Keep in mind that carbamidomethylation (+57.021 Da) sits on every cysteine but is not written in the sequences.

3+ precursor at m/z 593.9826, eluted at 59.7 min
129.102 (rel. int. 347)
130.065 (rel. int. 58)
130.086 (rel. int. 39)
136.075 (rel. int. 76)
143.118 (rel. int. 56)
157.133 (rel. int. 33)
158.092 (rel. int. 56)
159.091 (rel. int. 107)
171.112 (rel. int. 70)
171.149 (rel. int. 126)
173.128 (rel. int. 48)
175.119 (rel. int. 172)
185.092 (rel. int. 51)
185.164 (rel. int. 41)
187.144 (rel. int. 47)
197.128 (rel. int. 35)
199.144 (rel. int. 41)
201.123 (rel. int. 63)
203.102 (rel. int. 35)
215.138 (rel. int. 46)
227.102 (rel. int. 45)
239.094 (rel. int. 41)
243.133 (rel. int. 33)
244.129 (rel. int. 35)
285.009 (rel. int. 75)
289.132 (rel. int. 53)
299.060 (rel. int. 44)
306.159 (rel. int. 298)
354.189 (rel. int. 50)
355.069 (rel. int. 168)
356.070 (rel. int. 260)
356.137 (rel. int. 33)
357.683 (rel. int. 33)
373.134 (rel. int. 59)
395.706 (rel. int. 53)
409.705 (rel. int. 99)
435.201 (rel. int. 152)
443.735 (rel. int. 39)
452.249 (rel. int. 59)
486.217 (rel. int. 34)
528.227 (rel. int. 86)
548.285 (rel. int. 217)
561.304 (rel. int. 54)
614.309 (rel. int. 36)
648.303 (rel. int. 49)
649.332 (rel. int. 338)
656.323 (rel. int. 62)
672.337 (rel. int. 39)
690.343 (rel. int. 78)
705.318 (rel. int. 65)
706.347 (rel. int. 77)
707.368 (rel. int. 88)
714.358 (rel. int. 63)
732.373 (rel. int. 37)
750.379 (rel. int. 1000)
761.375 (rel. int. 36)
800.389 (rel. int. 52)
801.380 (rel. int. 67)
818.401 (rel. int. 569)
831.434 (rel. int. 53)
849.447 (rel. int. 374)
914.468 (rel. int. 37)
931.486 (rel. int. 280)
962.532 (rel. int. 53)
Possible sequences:
1. LGFKDEQIVTTLEMR: 0.99
Mass error: +1.3 ppm
Share of listed intensity explained: 66%
Stretches of unproven order: L1-G2, F3-D5
Interpreted peaks: a2 = 143.118 | y1-NH3 = 158.092 | b2 = 171.112 | internal VT-CO = 173.128 | y1 = 175.119 | internal TT-H2O = 185.092 | internal TL-CO = 187.144 | internal TL-H2O = 197.128 | internal VT = 201.123 | internal TT = 203.102 | internal TL = 215.138 | internal LE = 243.133 | internal KD = 244.129 | y2-NH3 = 289.132 | y2 = 306.159 | internal DEQ = 373.134 | b7++ = 409.705 | y3 = 435.201 | internal DEQI = 486.217 | y4 = 548.285 | b5 = 561.304 | y5 = 649.332 | b6-H2O = 672.337 | b6 = 690.343 | y6-H2O = 732.373 | y6 = 750.379 | b7-H2O = 800.389 | b7-NH3 = 801.380 | b7 = 818.401 | y7-H2O = 831.434 | y7 = 849.447 | b8 = 931.486 | y8 = 962.532

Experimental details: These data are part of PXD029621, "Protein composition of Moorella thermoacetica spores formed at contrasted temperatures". The sample was obtained from Moorella thermoacetica ATCC 39073. The digesting enzyme was trypsin. The instrument was Exactive Plus, and the fragmentation method was HCD.